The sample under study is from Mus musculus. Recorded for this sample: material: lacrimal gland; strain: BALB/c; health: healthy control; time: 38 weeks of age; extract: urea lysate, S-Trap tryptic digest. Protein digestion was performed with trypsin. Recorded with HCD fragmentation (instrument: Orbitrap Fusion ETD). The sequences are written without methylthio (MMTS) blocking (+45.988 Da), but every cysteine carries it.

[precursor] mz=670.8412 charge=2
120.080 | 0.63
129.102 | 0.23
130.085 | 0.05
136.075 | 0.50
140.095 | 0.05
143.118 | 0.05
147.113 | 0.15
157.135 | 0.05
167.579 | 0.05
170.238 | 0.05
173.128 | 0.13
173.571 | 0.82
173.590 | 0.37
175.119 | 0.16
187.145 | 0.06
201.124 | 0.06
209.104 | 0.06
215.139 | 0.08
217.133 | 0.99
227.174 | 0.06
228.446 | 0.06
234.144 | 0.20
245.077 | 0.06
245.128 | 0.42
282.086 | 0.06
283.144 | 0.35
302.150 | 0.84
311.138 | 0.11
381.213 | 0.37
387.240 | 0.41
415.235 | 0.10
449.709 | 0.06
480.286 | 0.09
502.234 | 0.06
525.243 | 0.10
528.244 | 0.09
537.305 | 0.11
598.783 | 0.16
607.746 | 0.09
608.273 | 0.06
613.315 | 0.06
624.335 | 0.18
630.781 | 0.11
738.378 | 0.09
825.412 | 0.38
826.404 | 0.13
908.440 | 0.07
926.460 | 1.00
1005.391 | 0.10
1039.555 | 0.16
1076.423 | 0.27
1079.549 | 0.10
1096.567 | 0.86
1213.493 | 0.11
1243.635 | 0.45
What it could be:
1) PFGITSNSGVFSK (firm)
Modifications: none
Monoisotopic mass: 1339.6772 Da
Precursor mass error: -7.0 ppm
Explained intensity: 65%
Cleavages seen: 12 of 12
From protein: Protein disulfide-isomerase (P4hb, P09103)
Measured neutral mass: 1339.668 Da
Specificity: one end was not made by the enzyme
Interpreted peaks:
y1	147.113
y2	234.144
y3	381.213
y4	480.286
y5	537.305
y6	624.335
y7	738.378
y8	825.412
y9	926.460
y10	1039.555
y11	1096.567
y12	1243.635
b2	245.128
b3	302.150
b4	415.235
y1-H2O	129.102
y1-NH3	130.085
y9-H2O	908.440
y11-NH3	1079.549
y12-H2O²⁺	613.315
a2	217.133
a4	387.240
int IT-CO	187.145
int IT	215.139
imm. F	120.080